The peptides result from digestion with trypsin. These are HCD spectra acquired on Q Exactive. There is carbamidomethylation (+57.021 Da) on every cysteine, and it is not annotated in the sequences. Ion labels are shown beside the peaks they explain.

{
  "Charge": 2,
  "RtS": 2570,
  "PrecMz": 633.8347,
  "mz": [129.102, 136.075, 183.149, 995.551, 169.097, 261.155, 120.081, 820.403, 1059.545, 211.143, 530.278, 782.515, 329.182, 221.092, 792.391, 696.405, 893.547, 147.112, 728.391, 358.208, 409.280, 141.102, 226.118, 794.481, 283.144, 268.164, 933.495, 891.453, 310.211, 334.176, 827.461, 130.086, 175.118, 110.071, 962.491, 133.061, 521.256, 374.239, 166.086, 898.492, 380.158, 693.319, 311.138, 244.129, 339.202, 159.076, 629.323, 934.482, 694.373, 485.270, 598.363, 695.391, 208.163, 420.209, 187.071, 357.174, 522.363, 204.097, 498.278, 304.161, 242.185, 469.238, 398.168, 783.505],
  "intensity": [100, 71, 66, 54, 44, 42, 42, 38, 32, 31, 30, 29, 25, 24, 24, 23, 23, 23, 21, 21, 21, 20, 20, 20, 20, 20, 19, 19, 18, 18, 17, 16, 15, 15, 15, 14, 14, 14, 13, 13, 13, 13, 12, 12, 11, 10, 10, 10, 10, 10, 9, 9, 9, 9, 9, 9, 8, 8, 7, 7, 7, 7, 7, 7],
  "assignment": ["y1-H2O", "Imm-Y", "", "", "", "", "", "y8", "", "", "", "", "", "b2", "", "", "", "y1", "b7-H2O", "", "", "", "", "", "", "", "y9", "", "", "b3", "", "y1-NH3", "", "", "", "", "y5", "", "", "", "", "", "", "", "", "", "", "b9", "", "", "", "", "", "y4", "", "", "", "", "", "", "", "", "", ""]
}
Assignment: YGILGEITSGEK
Assignment confidence: 0.99
Next best: none in contention
Modified residues: none
Elemental formula: C56H91N13O20
Calculated mass: 1265.6503 Da
Neutral mass: 1265.655 Da
Stretches of unproven order: Y1-G2, G5-I7, G10-E11